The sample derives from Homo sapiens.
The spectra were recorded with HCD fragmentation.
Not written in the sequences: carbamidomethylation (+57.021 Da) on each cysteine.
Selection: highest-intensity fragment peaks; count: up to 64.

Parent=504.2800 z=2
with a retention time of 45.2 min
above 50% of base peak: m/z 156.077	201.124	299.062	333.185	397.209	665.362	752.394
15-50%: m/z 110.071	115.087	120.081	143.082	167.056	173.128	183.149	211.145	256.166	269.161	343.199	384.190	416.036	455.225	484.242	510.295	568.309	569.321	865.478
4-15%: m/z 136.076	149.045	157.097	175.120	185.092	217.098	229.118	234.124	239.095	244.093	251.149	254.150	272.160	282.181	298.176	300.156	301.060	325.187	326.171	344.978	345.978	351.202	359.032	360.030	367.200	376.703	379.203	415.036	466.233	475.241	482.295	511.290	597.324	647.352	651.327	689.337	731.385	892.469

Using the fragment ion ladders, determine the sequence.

The precursor at m/z 504.2800 with charge 2+ has a neutral mass of 1006.545 Da.

Here is the y series, read from the C-terminus and starting from water plus a proton (19.018):
y1 156.077: +137.059 = H
y2 269.161: +113.084 = L/I
y3 384.190: +115.029 = D
y4 455.225: +71.035 = A
y5 568.309: +113.084 = L/I
y6 665.362: +97.053 = P
y7 752.394: +87.032 = S
y8 865.478: +113.084 = L/I
Final y -> MH+: 142.07 = possibly A + A

With a proton (1.007) as the starting point, the b ladder from the N-terminus reads:
b2 143.082: +142.075 = possibly A + A
b3 256.166: +113.084 = L/I
b4 343.199: +87.033 = S

Result: <gap 142.075>LSPLADLH, incomplete where a mass is shown. Mass does not tell L from I, so L stands for either.

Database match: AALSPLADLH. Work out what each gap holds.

- AA: calculated 142.074, observed 142.075
Its calculated mass is 1006.545 Da, and the precursor gives 1006.545.

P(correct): 0.99
Fragment ions: 110.071 is immonium H, 115.087 is a2, 143.082 is b2, 156.077 is y1, 157.097 is internal SP-CO, 173.128 is internal LS-CO, 183.149 is internal PL-CO, 185.092 is internal SP, 201.124 is internal LS, 211.145 is internal PL, 229.118 is internal DL, 251.149 is y2-H2O, 254.150 is internal ALS-H2O, 256.166 is b3, 269.161 is y2, 272.160 is internal ALS, 282.181 is internal PLA, 298.176 is internal LSP, 300.156 is internal LAD, 325.187 is b4-H2O, 333.185 is y6^2+, 343.199 is b4, 376.703 is y7^2+, 384.190 is y3, 397.209 is internal PLAD, 455.225 is y4, 510.295 is internal PLADL, 568.309 is y5, 647.352 is y6-H2O, 665.362 is y6, 752.394 is y7, 865.478 is y8